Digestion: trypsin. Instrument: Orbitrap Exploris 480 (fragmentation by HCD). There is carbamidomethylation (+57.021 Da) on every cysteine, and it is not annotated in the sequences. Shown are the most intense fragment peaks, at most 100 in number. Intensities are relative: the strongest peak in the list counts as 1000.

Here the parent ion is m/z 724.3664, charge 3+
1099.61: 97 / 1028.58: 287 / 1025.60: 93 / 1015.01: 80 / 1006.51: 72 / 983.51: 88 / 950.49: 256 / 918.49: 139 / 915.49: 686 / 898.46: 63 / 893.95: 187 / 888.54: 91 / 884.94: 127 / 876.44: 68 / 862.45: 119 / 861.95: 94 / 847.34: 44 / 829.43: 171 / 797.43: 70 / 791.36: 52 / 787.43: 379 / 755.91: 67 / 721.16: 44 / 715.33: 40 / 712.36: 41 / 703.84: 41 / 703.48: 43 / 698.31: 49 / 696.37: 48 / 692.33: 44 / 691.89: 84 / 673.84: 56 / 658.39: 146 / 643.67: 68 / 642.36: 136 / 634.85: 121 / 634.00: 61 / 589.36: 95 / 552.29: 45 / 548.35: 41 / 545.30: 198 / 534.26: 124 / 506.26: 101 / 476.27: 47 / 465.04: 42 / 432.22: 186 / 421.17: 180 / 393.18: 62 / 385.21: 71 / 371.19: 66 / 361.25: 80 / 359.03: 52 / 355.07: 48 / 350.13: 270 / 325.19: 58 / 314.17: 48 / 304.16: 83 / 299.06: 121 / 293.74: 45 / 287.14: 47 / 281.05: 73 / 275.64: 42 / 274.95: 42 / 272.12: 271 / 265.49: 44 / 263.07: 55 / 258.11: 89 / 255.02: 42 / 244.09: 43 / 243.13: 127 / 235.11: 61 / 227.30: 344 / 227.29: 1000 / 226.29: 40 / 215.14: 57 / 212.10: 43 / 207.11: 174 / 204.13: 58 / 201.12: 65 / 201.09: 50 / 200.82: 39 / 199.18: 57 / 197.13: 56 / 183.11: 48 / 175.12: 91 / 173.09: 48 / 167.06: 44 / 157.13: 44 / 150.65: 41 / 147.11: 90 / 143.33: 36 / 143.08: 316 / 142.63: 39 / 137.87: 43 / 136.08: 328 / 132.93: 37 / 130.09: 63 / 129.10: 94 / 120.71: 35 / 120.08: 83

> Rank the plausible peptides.
AAELEM(ox)ELNEHSLVIDTLK
Confidence: secure, 99%

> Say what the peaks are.
129.10 → y1-H2O+
130.09 → y1-NH3+
143.08 → b2+
147.11 → y1+
272.12 → b3+
314.17 → int(AEL)
361.25 → y3+
385.21 → b4+
476.27 → y4+
589.36 → y5+
634.00 → y16+++
634.85 → y11++
755.91 → y13++
797.43 → y14-CH4SO++
829.43 → y14++
861.95 → y15-CH4SO++
862.45 → y15-CH4SO++ isotope
884.94 → y15-H2O++
888.54 → y8+
893.95 → y15++
918.49 → y16-CH4SO++
950.49 → y16++
1015.01 → y17++
1025.60 → y9+
Likely co-fragmented peptide: YADALQEIIQER [z=2] - y1+ 175.12, b2+ 235.11, y2+ 304.16, b3+ 350.13, b4+ 421.17, y3+ 432.22, b5+ 534.26, y4+ 545.30, y5+ 658.39, y6+ 787.43, b7+ 791.36, y7+ 915.49, y8+ 1028.58, y9+ 1099.61